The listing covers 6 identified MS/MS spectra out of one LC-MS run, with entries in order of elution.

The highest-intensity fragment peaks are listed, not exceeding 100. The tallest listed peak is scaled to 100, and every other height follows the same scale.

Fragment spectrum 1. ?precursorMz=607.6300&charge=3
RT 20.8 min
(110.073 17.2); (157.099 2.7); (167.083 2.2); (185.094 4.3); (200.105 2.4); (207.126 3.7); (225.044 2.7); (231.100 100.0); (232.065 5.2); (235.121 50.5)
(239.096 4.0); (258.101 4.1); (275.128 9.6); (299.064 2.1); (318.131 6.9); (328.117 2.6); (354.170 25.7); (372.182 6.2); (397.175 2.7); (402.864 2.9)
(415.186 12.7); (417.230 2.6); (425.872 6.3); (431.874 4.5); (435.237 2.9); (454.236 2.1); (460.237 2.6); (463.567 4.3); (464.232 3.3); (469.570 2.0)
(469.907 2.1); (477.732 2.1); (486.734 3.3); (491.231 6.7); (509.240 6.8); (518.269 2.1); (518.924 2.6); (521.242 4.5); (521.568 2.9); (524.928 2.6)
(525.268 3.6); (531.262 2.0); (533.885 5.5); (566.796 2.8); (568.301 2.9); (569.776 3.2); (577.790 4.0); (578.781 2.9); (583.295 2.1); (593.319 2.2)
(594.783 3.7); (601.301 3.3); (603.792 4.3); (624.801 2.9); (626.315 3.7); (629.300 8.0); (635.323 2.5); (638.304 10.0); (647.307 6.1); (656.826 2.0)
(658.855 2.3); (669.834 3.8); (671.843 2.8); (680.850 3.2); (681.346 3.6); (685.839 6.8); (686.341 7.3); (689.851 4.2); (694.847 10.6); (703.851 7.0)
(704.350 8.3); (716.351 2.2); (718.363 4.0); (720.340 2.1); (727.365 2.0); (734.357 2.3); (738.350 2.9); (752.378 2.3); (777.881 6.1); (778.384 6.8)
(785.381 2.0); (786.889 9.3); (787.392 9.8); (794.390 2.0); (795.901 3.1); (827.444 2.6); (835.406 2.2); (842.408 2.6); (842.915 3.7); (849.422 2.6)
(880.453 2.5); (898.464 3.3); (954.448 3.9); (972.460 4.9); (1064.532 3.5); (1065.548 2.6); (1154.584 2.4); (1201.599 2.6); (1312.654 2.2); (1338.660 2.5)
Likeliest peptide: HPHHPQHTPHSLPSPD - very high
Precursor mass error: +9.8 ppm
Interpreted peaks: 231.100 y2, 318.131 y3, 415.186 y4, 849.422 y8, 1312.654 y12, 656.826 y12^2+, 842.408 y15^2+, 235.121 b2, 372.182 b3, 509.240 b4, 734.357 b6, 972.460 b8, 486.734 b8^2+, 603.792 b10^2+, 647.307 b11^2+, 703.851 b12^2+, 752.378 b13^2+, 795.901 b14^2+, 397.175 y4-18, 785.381 y14-17^2+, 354.170 b3-18, 491.231 b4-18, 716.351 b6-18, 954.448 b8-18, 477.732 b8-18^2+, 594.783 b10-18^2+, 638.304 b11-18^2+, 694.847 b12-18^2+, 786.889 b14-18^2+, 787.392 b14-17^2+, 835.406 b15-18^2+, 207.126 a2, 157.099 int PS-28, 167.083 int PS-18, 185.094 int PS, 275.128 int HH, 435.237 int PHSL, 464.232 int PQHT, 110.073 immonium H, 704.350 b12^2+ isotope, 842.915 y15^2+ isotope

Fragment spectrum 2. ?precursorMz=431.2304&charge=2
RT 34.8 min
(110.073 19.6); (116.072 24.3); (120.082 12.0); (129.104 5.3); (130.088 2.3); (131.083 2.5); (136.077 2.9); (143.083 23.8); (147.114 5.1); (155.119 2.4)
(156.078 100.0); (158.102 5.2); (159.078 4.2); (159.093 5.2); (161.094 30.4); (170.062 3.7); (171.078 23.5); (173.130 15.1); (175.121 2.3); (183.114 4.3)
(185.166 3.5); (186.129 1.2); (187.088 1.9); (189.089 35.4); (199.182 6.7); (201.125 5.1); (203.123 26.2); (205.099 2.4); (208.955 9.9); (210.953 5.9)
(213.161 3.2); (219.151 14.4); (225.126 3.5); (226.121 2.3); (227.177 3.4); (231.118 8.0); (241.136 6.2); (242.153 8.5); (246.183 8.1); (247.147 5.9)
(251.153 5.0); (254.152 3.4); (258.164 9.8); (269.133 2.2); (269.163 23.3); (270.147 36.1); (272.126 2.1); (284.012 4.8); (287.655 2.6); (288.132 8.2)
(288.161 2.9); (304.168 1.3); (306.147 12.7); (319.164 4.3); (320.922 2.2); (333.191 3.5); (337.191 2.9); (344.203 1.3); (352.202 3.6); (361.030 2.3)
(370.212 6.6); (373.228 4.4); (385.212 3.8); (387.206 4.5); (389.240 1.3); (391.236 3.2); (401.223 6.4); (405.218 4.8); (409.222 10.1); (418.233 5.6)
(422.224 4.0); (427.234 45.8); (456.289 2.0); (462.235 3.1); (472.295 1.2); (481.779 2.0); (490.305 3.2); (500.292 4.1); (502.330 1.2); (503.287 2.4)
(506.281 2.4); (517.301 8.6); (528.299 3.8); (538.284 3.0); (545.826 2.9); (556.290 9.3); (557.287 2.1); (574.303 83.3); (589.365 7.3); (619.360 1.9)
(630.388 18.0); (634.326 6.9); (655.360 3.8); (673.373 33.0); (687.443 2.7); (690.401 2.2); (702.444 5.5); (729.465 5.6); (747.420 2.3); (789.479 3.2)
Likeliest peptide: STVFGTLH - very high
Precursor mass error: +8.2 ppm
Interpreted peaks: 156.078 y1, 269.163 y2, 370.212 y3, 427.234 y4, 574.303 y5, 287.655 y5^2+, 673.373 y6, 337.191 y6^2+, 189.089 b2, 288.161 b3, 251.153 y2-18, 352.202 y3-18, 409.222 y4-18, 556.290 y5-18, 655.360 y6-18, 171.078 b2-18, 270.147 b3-18, 161.094 a2, 422.224 prec-18^2+, 131.083 int GT-28, 159.078 int GT, 173.130 int TV-28, 183.114 int TV-18, 201.125 int TV, 205.099 int FG, 219.151 int VF-28, 247.147 int VF, 304.168 int VFG, 306.147 int FGT, 405.218 int TVFG, 110.073 immonium H, 120.082 immonium F

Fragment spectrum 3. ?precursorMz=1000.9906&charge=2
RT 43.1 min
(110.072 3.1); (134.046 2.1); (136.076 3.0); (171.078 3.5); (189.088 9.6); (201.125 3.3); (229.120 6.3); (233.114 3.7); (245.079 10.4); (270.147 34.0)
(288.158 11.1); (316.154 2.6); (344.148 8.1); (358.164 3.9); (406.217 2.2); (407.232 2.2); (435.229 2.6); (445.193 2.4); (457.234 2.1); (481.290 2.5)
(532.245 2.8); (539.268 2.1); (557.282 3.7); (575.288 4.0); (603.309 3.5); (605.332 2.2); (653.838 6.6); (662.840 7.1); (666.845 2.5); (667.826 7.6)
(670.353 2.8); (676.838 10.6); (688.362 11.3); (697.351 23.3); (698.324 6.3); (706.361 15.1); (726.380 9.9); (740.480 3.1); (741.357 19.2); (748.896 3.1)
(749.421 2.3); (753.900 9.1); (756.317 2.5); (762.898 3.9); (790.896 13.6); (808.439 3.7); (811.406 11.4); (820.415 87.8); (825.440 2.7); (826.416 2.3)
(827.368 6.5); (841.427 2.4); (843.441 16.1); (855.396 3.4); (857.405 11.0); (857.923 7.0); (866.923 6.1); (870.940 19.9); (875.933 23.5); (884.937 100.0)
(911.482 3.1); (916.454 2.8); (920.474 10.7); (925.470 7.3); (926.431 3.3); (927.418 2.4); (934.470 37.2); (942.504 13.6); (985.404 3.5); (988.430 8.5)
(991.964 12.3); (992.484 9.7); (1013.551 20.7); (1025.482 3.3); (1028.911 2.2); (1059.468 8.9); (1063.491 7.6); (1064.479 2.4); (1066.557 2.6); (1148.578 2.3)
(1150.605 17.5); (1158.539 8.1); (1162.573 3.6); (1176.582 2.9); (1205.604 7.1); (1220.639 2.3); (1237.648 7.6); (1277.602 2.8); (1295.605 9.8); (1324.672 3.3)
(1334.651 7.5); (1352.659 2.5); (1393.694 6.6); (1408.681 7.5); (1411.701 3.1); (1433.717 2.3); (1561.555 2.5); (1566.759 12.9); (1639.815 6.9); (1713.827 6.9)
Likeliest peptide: STVFGTLHVAHSSSLDEVD - very high
Precursor mass error: +9.0 ppm
Interpreted peaks: 134.046 y1, 233.114 y2, 988.430 y9, 1059.468 y10, 1158.539 y11, 1295.605 y12, 1408.681 y13, 1566.759 y15, 1713.827 y16, 857.405 y16^2+, 189.088 b2, 288.158 b3, 435.229 b4, 843.441 b8, 942.504 b9, 1013.551 b10, 1150.605 b11, 1237.648 b12, 1324.672 b13, 662.840 b13^2+, 1411.701 b14, 706.361 b14^2+, 762.898 b15^2+, 1639.815 b16, 820.415 b16^2+, 884.937 b17^2+, 934.470 b18^2+, 344.148 y3-18, 1277.602 y12-18, 171.078 b2-18, 270.147 b3-18, 575.288 b6-18, 688.362 b7-18, 825.440 b8-18, 653.838 b13-18^2+, 1393.694 b14-18, 697.351 b14-18^2+, 753.900 b15-18^2+, 811.406 b16-18^2+, 875.933 b17-18^2+, 925.470 b18-18^2+, 407.232 a4, 992.484 prec-17^2+, 201.125 int TV, 229.120 int LD, 245.079 int DE, 316.154 int SLD, 358.164 int LDE, 457.234 int LDEV, 110.072 immonium H

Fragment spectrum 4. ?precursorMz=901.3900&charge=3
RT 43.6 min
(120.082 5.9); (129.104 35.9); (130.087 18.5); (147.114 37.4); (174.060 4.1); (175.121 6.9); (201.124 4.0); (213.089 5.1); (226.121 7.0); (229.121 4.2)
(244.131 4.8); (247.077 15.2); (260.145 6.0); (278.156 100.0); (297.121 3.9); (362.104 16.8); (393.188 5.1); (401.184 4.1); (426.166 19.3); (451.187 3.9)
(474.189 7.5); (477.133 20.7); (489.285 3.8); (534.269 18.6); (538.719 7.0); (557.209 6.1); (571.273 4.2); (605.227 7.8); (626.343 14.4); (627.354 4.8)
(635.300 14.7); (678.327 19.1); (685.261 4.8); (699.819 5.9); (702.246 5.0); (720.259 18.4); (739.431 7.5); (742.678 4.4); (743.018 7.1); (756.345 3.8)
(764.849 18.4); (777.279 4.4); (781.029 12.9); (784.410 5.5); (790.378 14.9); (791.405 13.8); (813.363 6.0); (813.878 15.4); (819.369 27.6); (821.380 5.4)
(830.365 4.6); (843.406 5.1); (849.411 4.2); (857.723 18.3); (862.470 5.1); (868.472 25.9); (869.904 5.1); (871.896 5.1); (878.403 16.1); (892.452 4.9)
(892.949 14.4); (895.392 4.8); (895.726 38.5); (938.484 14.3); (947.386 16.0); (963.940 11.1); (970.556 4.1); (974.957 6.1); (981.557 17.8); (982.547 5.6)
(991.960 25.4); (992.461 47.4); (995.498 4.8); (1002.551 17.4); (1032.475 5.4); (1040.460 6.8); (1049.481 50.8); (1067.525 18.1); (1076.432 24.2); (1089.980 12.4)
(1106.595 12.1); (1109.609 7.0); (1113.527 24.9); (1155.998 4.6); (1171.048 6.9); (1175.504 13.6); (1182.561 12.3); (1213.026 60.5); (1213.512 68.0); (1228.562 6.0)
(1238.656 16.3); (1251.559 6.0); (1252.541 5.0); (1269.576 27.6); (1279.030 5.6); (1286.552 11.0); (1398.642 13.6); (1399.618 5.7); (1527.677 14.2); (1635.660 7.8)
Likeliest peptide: MDDDKDGGIEVEESDEFIREDMK - very high
Precursor mass error: +4.1 ppm
Interpreted peaks: 147.114 y1, 278.156 y2, 393.188 y3, 678.327 y5, 791.405 y6, 938.484 y7, 1067.525 y8, 534.269 y8^2+, 1182.561 y9, 1269.576 y10, 635.300 y10^2+, 1398.642 y11, 699.819 y11^2+, 1527.677 y12, 813.878 y13^2+, 878.403 y14^2+, 991.960 y17^2+, 1049.481 y18^2+, 1113.527 y19^2+, 1171.048 y20^2+, 781.029 y20^3+, 1228.562 y21^2+, 819.369 y21^3+, 247.077 b2, 362.104 b3, 477.133 b4, 605.227 b5, 720.259 b6, 777.279 b7, 947.386 b9, 474.189 b9^2+, 1076.432 b10, 538.719 b10^2+, 1175.504 b11, 1635.660 b15, 1213.026 b21^2+, 129.104 y1-18, 130.087 y1-17, 260.145 y2-18, 1251.559 y10-18, 1040.460 y18-18^2+, 702.246 b6-18, 1286.552 b12-18, 895.392 prec-18^3+, 895.726 prec-17^3+, 201.124 int EV-28, 229.121 int EV, 244.131 int DK, 401.184 int RED, 120.082 immonium F, 992.461 y17^2+ isotope

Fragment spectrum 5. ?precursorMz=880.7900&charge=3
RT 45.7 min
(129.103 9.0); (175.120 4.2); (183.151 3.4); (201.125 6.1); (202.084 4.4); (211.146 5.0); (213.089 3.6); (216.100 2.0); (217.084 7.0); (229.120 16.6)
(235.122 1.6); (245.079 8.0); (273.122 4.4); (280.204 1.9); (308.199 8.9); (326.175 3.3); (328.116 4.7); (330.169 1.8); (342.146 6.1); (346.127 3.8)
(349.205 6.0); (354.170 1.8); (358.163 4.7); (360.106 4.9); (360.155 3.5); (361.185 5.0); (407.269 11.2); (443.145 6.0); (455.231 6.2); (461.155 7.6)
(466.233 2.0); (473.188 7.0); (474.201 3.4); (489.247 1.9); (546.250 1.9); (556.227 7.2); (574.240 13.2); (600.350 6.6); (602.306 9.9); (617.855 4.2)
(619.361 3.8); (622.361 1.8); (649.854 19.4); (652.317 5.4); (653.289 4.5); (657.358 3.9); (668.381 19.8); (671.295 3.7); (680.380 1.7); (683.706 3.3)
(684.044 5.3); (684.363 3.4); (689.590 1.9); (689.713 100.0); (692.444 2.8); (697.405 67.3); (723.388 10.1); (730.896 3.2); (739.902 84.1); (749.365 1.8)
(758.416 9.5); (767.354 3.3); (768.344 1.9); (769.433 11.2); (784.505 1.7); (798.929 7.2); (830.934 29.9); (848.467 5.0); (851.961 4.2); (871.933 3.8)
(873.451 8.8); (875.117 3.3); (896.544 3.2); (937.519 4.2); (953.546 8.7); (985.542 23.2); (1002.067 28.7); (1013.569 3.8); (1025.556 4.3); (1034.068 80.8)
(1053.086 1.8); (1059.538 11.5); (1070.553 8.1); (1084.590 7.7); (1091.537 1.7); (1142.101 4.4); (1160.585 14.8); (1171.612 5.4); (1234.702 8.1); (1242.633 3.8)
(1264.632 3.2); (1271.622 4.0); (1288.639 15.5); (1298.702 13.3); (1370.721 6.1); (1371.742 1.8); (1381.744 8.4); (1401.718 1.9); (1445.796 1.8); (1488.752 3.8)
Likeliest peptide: LDEDTPPIVSQFPGTM[+15.9949]AKPPGSLAR - very high
Precursor mass error: +8.2 ppm
Interpreted peaks: 175.120 y1, 600.350 y6, 697.405 y7, 349.205 y7^2+, 896.544 y9, 1298.702 y13, 649.854 y13^2+, 723.388 y14^2+, 830.934 y16^2+, 985.542 y19^2+, 1034.068 y20^2+, 1084.590 y21^2+, 1142.101 y22^2+, 229.120 b2, 358.163 b3, 473.188 b4, 574.240 b5, 671.295 b6, 768.344 b7, 680.380 y7-17, 1025.556 y10-18, 1234.702 y13-64, 617.855 y13-64^2+, 798.929 y16-64^2+, 1002.067 y20-64^2+, 556.227 b5-18, 653.289 b6-18, 201.125 a2, 330.169 a3, 875.117 prec-17^3+, 308.199 int PPI, 328.116 int EDT-18, 346.127 int EDT, 360.106 int DED, 407.269 int PPIV, 461.155 int DEDT, 602.306 int PGTM[+15.9949]AK, 622.361 int PPIVSQ

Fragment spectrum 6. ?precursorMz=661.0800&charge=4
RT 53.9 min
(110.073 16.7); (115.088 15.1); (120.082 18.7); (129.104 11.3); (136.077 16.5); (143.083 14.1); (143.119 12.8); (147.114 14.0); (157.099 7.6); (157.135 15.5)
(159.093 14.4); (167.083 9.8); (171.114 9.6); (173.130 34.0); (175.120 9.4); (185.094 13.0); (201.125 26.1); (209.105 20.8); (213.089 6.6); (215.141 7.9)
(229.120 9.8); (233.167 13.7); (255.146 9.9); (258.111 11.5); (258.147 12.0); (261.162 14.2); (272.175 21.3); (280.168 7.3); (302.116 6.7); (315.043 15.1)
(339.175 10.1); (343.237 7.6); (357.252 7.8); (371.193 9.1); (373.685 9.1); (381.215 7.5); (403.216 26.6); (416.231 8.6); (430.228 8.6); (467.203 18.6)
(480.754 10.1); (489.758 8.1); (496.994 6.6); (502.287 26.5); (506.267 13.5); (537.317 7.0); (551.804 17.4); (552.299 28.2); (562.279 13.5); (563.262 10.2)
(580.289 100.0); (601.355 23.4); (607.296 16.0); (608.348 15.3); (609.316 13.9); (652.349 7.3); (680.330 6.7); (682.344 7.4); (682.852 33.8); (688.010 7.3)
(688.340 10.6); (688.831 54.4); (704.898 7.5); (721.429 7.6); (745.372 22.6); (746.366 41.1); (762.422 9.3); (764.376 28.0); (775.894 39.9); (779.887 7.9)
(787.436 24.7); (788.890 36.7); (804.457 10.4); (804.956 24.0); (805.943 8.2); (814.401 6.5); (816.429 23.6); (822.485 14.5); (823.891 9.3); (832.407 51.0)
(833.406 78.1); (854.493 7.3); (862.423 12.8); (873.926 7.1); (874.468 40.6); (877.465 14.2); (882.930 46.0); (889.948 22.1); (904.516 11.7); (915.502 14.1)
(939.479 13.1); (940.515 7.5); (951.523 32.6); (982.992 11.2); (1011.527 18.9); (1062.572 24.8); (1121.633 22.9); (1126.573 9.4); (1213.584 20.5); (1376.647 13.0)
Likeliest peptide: AHNSGLPSLTSSLYSDHSWVVMPR - very high
Precursor mass error: +5.8 ppm
Interpreted peaks: 175.120 y1, 272.175 y2, 403.216 y3, 502.287 y4, 601.355 y5, 787.436 y6, 874.468 y7, 1011.527 y8, 506.267 y8^2+, 1213.584 y10, 607.296 y10^2+, 1376.647 y11, 688.831 y11^2+, 745.372 y12^2+, 788.890 y13^2+, 832.407 y14^2+, 882.930 y15^2+, 939.479 y16^2+, 982.992 y17^2+, 688.010 y18^3+, 209.105 b2, 467.203 b5, 580.289 b6, 339.175 b7^2+, 764.376 b8, 877.465 b9, 489.758 b10^2+, 255.146 y2-17, 779.887 y13-18^2+, 823.891 y14-17^2+, 873.926 y15-18^2+, 562.279 b6-18, 563.262 b6-17, 746.366 b8-18, 373.685 b8-18^2+, 430.228 b9-18^2+, 480.754 b10-18^2+, 143.119 int GL-28, 157.099 int PS-28, 167.083 int PS-18, 171.114 int GL, 173.130 int SL-28, 185.094 int PS, 201.125 int SL, 215.141 int LT, 258.147 int SGL, 110.073 immonium H, 136.077 immonium Y, 159.093 immonium W, 688.340 y18^3+ isotope

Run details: Sample: Homo sapiens. Fragmentation type: HCD.